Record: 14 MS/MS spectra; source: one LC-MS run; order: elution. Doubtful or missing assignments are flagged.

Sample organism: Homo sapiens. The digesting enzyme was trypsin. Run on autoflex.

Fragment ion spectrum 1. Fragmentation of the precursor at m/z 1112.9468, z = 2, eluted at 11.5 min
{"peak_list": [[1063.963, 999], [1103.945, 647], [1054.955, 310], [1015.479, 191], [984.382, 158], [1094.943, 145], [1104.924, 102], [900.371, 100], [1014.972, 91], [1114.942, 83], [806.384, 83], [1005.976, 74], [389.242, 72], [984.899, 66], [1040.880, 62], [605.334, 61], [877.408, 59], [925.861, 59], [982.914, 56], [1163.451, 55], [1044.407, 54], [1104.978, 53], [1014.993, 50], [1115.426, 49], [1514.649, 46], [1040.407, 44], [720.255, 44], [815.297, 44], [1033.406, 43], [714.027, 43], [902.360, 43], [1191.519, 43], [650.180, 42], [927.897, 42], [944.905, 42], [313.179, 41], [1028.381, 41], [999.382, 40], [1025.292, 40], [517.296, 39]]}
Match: EKPNSGGTKS[Phospho]DS[Phospho]ASDSQEIK
Confidence in the match: 30%
Could also be: EKPNS[Phospho]GGTKSDS[Phospho]ASDSQEIK (confidence 20%); EKPNSGGT[Phospho]KSDS[Phospho]ASDSQEIK (confidence 20%); EKPNS[Phospho]GGTKS[Phospho]DSASDSQEIK (confidence 5%)
Too few site-determining ions to place the modification firmly.
Observed mass: 2223.879 Da
Fragment annotation (best match): 1063.963 (prec-H3PO4^2); 1103.945 (prec-H2O^2); 984.382 (y18^2); 806.384 (y7); 389.242 (y3); 1044.407 (y9); 1514.649 (y14-H3PO4); 517.296 (y4)

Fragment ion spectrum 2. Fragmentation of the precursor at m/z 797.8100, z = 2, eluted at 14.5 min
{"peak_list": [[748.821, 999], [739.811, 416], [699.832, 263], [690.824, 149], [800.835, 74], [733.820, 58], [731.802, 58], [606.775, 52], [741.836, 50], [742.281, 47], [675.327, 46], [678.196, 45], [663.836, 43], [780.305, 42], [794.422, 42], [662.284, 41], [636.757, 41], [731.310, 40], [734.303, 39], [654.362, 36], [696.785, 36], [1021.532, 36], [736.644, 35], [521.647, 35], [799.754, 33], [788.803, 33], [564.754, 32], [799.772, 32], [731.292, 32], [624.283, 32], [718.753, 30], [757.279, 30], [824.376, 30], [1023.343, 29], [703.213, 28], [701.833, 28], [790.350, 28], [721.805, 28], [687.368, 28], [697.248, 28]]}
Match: S[Phospho]SQHGGS[Phospho]STSLASTK
Confidence in the match: 30%
Could also be: SS[Phospho]QHGGS[Phospho]STSLASTK (confidence 5%); S[Phospho]S[Phospho]QHGGSSTSLASTK (confidence 5%)
Too few site-determining ions to place the modification firmly.
Observed mass: 1593.605 Da
Fragment annotation (best match): 748.821 (prec-H3PO4^2); 606.775 (y12^2); 794.422 (y8); 662.284 (y13-NH3^2); 788.803 (prec-H2O^2); 703.213 (b7-H3PO4)

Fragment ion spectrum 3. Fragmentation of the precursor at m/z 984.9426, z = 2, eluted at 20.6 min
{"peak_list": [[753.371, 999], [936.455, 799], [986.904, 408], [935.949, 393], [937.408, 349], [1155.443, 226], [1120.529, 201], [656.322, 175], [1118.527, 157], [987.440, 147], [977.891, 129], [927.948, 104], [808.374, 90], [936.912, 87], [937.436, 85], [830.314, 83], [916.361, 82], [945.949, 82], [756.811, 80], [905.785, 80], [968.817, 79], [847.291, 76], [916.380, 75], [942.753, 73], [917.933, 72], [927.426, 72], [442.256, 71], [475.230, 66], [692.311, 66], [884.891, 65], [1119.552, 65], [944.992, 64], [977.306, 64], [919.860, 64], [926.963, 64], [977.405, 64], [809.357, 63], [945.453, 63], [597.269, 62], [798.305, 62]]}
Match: [Gln->pyro-Glu]-QGANSRPVNQT[Phospho]PPPEGEK
Confidence in the match: 50%
Could also be: [Gln->pyro-Glu]-QGANS[Phospho]RPVNQTPPPEGEK (confidence 10%)
Too few site-determining ions to place the modification firmly.
Observed mass: 1967.871 Da
Fragment annotation (best match): 753.371 (y7); 936.455 (prec-H3PO4^2+i); 935.949 (prec-H3PO4^2); 656.322 (y6); 1118.527 (b11-H3PO4); 808.374 (y14^2); 916.380 (y8-H2O); 597.269 (b6)

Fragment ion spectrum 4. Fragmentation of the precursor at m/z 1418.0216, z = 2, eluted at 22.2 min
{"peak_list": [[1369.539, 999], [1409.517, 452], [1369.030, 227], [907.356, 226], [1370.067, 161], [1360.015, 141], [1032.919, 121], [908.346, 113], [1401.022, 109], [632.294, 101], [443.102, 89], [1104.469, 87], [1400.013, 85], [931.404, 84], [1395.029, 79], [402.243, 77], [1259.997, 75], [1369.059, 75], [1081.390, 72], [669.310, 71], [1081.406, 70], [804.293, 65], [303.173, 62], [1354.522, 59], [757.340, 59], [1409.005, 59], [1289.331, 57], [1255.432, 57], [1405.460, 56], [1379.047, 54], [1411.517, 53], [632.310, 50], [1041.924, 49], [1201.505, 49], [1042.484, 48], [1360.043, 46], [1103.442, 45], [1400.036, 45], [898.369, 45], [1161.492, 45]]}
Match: EAAAESDRELNEDDS[Phospho]TDC[Carbamidomethyl]DDDVQR
Confidence in the match: 65%
Could also be: EAAAESDRELNEDDST[Phospho]DC[Carbamidomethyl]DDDVQR (confidence 20%)
Too few site-determining ions to place the modification firmly.
Observed mass: 2834.029 Da
Fragment annotation (best match): 1409.517 (prec-NH3^2); 1369.030 (prec-H3PO4^2); 907.356 (y7); 632.294 (y5); 402.243 (y3); 1081.406 (y17^2); 303.173 (y2); 1409.005 (prec-H2O^2); 1405.460 (y11)

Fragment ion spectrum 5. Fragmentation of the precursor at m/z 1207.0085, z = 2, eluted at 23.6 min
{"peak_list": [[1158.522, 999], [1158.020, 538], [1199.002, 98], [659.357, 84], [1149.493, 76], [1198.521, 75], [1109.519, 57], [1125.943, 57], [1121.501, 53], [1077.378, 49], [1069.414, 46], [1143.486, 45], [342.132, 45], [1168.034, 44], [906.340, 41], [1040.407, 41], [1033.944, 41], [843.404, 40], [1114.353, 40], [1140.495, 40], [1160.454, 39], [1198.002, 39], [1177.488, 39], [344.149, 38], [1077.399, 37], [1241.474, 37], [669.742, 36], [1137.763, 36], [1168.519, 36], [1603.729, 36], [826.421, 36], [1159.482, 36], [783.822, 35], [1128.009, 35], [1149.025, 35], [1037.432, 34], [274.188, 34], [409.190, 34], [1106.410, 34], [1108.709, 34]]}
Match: TLRESDS[Phospho]AEGDEAESPEQQVR
Confidence in the match: 25%
Could also be: TLRES[Phospho]DSAEGDEAESPEQQVR (confidence 25%); T[Phospho]LRESDSAEGDEAESPEQQVR (confidence 10%)
Too few site-determining ions to place the modification firmly.
Observed mass: 2412.002 Da
Fragment annotation (best match): 1158.522 (prec-H3PO4^2+i); 1158.020 (prec-H3PO4^2); 659.357 (y5); 1198.521 (prec-NH3^2); 1069.414 (b9); 1143.486 (b11-H3PO4); 1198.002 (prec-H2O^2); 1241.474 (b11); 826.421 (y7-NH3); 274.188 (y2)

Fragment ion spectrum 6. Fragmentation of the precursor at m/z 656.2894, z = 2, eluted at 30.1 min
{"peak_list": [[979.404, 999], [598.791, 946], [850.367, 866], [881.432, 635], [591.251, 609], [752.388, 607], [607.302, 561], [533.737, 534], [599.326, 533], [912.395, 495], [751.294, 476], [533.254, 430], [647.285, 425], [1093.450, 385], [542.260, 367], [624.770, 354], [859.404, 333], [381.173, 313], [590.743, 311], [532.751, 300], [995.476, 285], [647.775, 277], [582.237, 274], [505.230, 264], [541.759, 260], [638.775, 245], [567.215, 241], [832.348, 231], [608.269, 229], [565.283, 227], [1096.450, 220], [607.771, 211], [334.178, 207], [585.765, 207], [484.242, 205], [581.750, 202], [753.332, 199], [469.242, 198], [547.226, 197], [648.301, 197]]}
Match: KSPSS[Phospho]PSVENSI
Confidence in the match: 65%
Could also be: KSPS[Phospho]SPSVENSI (confidence 20%); KS[Phospho]PSSPSVENSI (confidence 15%)
Too few site-determining ions to place the modification firmly.
Observed mass: 1310.564 Da
Fragment annotation (best match): 979.404 (b9); 850.367 (b8); 881.432 (b9-H3PO4); 752.388 (b8-H3PO4); 607.302 (prec-H3PO4^2); 751.294 (b7); 647.285 (prec-H2O^2); 1093.450 (b10); 590.743 (b11^2); 995.476 (b10-H3PO4); 647.775 (prec-NH3^2); 582.237 (b11-NH3^2); 541.759 (b11-H3PO4^2); 567.215 (b5); 832.348 (b8-H2O); 1096.450 (y10); 469.242 (b5-H3PO4); 547.226 (b10^2)

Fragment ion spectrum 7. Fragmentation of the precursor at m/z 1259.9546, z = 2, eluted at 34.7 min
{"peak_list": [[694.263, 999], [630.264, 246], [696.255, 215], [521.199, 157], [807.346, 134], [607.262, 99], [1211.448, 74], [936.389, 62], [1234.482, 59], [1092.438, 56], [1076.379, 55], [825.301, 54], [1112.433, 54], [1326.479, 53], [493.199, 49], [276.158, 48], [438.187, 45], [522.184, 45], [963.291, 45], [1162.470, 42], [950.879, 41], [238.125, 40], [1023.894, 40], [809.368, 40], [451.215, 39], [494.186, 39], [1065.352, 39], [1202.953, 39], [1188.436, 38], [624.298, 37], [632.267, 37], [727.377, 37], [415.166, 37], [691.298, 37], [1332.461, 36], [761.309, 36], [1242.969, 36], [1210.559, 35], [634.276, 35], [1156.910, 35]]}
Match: SNSSYLGSDEM[Oxidation]GS[Phospho]GDELPC[Carbamidomethyl]DM[Oxidation]R
Confidence in the match: 60%
Could also be: none close
Observed mass: 2517.895 Da
Fragment annotation: 694.263 (y5); 630.264 (y5-CH4SO); 521.199 (b5-H2O); 807.346 (y6); 1211.448 (y10-CH4SO); 936.389 (y7); 1234.482 (y11-H3PO4); 522.184 (b5-NH3); 451.215 (int SSYL); 691.298 (b7-H2O); 1332.461 (y11); 634.276 (b6-H2O)

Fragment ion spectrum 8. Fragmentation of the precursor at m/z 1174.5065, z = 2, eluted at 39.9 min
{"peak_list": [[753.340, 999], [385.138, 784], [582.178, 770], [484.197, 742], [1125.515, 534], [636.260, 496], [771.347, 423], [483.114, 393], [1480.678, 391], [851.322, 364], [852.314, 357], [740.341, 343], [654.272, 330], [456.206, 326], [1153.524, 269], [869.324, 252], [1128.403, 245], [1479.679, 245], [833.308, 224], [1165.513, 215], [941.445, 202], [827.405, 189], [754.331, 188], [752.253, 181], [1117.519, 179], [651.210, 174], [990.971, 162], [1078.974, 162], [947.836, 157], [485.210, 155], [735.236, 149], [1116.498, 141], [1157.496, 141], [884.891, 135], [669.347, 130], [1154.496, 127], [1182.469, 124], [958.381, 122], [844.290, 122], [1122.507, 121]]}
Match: S[Phospho]AEDVSTVPTQPDNPFSHPDK
Confidence in the match: 90%
Could also be: none close
Formula: C97H147N26O40P
Observed mass: 2346.998 Da
Fragment annotation: 385.138 (b4-H3PO4); 582.178 (b5); 484.197 (b5-H3PO4); 1125.515 (prec-H3PO4^2); 771.347 (b8-H3PO4); 483.114 (b4); 1480.678 (y13+i); 851.322 (b8-H2O); 740.341 (y13^2); 1153.524 (y10); 869.324 (b8); 1479.679 (y13); 1165.513 (prec-H2O^2); 941.445 (y8); 827.405 (y7); 752.253 (b7-H2O); 651.210 (b6-H2O); 990.971 (y18^2)

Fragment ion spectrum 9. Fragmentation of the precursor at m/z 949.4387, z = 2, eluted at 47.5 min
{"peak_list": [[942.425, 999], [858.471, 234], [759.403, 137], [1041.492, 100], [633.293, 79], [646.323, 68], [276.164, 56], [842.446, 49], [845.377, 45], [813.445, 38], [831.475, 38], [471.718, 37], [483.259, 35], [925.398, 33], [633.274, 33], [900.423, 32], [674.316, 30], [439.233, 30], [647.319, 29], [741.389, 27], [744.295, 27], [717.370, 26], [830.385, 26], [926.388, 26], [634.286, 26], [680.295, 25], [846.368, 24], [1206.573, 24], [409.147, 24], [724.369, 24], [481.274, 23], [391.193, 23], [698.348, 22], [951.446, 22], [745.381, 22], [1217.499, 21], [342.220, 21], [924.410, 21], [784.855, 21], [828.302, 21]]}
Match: YLTAS[Phospho]QLVPPDNQDTR
Confidence in the match: 70%
Could also be: YLT[Phospho]ASQLVPPDNQDTR (confidence 20%)
Too few site-determining ions to place the modification firmly.
Observed mass: 1896.863 Da
Fragment annotation (best match): 942.425 (y8); 858.471 (b8-H3PO4); 759.403 (b7-H3PO4); 1041.492 (y9); 633.293 (y5); 646.323 (b6-H3PO4); 276.164 (y2); 845.377 (y7); 471.718 (y8^2); 925.398 (y8-NH3); 744.295 (b6); 409.147 (int S[Phospho]QL); 391.193 (y3); 924.410 (y8-H2O)

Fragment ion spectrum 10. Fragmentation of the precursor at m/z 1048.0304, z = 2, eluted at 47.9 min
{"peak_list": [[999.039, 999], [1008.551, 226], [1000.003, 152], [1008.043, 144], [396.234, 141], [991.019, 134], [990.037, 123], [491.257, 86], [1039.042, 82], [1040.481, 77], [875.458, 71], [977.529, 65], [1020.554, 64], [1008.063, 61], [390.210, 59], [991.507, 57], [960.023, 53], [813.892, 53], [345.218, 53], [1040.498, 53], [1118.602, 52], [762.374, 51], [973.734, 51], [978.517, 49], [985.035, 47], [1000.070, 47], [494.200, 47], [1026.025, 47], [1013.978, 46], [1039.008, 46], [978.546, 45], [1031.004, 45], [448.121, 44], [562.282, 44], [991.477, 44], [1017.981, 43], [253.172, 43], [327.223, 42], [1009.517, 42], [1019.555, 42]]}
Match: LRGS[Phospho]GPLLSDSGSLLATGSAR
Confidence in the match: 60%
Could also be: LRGSGPLLS[Phospho]DSGSLLATGSAR (confidence 25%)
Too few site-determining ions to place the modification firmly.
Observed mass: 2094.046 Da
Fragment annotation (best match): 999.039 (prec-H3PO4^2); 396.234 (b4-H3PO4); 491.257 (y5); 1039.042 (prec-H2O^2); 390.210 (y4); 978.546 (b10-H3PO4); 991.477 (y20^2); 1019.555 (y11)

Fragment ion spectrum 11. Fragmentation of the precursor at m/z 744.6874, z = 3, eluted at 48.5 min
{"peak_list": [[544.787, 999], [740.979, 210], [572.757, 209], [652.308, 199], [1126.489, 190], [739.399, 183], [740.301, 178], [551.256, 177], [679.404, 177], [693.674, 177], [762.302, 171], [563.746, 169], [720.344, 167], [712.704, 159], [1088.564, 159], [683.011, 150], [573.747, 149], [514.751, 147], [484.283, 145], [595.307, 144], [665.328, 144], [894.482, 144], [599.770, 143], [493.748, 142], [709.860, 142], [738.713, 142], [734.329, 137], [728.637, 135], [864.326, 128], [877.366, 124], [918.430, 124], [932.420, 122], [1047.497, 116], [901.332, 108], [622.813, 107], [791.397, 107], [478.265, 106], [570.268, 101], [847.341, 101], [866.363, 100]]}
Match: HSSGSLT[Phospho]PPVTPPITPSSSFR
Confidence in the match: 40%
Could also be: HSSGS[Phospho]LTPPVTPPITPSSSFR (confidence 20%); HS[Phospho]SGSLTPPVTPPITPSSSFR (confidence 15%); HSS[Phospho]GSLTPPVTPPITPSSSFR (confidence 15%)
Too few site-determining ions to place the modification firmly.
Observed mass: 2231.040 Da
Fragment annotation (best match): 544.787 (y10^2); 572.757 (b11^2); 652.308 (b7-H3PO4); 1126.489 (b11-H2O); 551.256 (b6-H2O); 563.746 (b11-H2O^2); 1088.564 (y10); 595.307 (y11^2); 894.482 (y8); 847.341 (b8)

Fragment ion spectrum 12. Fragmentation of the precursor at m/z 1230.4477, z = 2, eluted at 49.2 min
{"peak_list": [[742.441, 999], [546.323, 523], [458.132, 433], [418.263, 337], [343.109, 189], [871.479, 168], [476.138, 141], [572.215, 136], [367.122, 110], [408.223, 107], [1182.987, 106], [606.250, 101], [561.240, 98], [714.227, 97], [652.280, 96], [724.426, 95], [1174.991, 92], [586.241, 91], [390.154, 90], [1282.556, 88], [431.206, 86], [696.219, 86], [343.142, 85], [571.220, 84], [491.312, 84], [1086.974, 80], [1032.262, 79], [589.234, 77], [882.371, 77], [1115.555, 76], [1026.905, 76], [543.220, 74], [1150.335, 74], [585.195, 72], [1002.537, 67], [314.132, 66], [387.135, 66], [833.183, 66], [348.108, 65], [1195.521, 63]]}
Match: EAC[Carbamidomethyl]DLC[Carbamidomethyl]S[Phospho]DFS[Phospho]DEEPVGATGIK
Confidence in the match: 90%
Could also be: none close
Formula: C94H148N24O45P2S2
Observed mass: 2458.881 Da
Fragment annotation: 742.441 (y8); 546.323 (y6); 458.132 (b4-H2O); 418.263 (y4); 343.109 (b3-H2O); 871.479 (y9); 476.138 (b4); 724.426 (y8-H2O); 1282.556 (y12); 571.220 (b5-H2O); 589.234 (b5); 1115.555 (y11)

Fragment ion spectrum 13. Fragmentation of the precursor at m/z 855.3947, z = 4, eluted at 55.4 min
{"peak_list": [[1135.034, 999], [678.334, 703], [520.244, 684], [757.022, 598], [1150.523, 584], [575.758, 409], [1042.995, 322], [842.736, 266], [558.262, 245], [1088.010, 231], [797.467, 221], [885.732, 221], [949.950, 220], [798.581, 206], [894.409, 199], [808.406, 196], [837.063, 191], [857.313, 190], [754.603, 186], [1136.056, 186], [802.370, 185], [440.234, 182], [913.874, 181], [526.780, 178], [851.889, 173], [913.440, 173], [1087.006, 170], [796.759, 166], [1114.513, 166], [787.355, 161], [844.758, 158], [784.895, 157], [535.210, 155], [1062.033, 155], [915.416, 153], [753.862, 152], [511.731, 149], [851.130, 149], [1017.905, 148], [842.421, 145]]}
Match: RS[Phospho]LLQSEQQPSWTDDLPLC[Carbamidomethyl]HLSGVGSASNR
Confidence in the match: 55%
Could also be: RSLLQS[Phospho]EQQPSWTDDLPLC[Carbamidomethyl]HLSGVGSASNR (confidence 5%)
Too few site-determining ions to place the modification firmly.
Observed mass: 3417.550 Da
Fragment annotation (best match): 1135.034 (y21^2); 678.334 (b5); 757.022 (y21^3); 1150.523 (b9); 575.758 (b9^2); 1042.995 (y19^2); 1088.010 (b18^2); 949.950 (y18^2); 894.409 (b7); 802.370 (b13-H2O^2); 526.780 (b9-H3PO4^2); 511.731 (b8^2); 851.130 (prec-NH3^4)

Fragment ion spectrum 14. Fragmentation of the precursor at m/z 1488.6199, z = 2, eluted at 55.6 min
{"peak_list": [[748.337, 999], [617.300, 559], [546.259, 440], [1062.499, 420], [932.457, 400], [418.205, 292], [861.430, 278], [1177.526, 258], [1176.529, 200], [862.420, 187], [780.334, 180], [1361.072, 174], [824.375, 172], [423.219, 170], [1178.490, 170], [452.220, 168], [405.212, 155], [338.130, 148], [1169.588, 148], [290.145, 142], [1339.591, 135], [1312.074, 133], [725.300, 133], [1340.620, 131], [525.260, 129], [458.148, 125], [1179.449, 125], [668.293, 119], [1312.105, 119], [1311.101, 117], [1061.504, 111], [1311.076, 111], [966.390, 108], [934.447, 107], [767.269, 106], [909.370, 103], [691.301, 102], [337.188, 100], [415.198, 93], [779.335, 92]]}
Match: QEPLGSDS[Phospho]EGVNC[Carbamidomethyl]LAYDEAIMAQQDR
Confidence in the match: 50%
Could also be: QEPLGS[Phospho]DSEGVNC[Carbamidomethyl]LAYDEAIMAQQDR (confidence 45%)
Too few site-determining ions to place the modification firmly.
Observed mass: 2975.225 Da
Fragment annotation (best match): 748.337 (y6); 617.300 (y5); 546.259 (y4); 932.457 (y8); 418.205 (y3); 861.430 (y7); 1177.526 (y10+i); 1176.529 (y10); 338.130 (b3-NH3); 290.145 (y2); 1339.591 (y11); 525.260 (b5); 1179.449 (b11); 1061.504 (y9); 1311.076 (y24-H3PO4^2)